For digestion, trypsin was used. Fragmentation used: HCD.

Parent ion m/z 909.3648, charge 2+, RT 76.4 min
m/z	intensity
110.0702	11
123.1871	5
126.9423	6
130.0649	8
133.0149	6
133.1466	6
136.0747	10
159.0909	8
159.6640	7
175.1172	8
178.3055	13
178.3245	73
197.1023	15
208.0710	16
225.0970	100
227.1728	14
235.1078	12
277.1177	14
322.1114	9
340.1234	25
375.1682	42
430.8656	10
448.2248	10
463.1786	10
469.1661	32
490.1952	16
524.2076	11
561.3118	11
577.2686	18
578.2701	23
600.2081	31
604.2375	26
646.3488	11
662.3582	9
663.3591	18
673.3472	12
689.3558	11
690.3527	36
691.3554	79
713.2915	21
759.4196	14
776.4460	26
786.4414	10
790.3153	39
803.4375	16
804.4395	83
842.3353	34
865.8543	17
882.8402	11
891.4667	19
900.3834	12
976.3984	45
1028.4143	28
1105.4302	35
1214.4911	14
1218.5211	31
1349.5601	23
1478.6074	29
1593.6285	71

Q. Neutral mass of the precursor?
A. First m/z − 1.00728, then × 2: 1816.715 Da.

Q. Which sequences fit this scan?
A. {"SHDEMLEWWNDC(nem)K": "secure, 99%"}

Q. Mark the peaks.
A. y2 375.17, y3 490.20, y4 604.24, y5 790.32, y6 976.40, y7 1105.43, y8 1218.52, y9 1349.56, y10 1478.61, y11 1593.63, y12^2 865.85, b2 225.10, b3 340.12, b4 469.17, b5 600.21, b6 713.29, b7 842.34, b8 1028.41, b9 1214.49, b3-H2O 322.11, a2 197.10, imm H 110.07, imm W 159.09

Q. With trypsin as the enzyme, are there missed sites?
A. It has none.

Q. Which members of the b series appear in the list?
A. b2, b3, b4, b5, b6, b7, b8 and b9.

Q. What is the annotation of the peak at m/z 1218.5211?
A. Peak m/z 1218.5211 -> y8: the last 8 residues (LEWWNDCK), charge 1+.

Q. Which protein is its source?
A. PH domain containing protein (Rt10032_c25g6774, A0A511KQV2, Rhodotorula toruloides), residues 411 to 423; it is shared, with other genes numbering 2.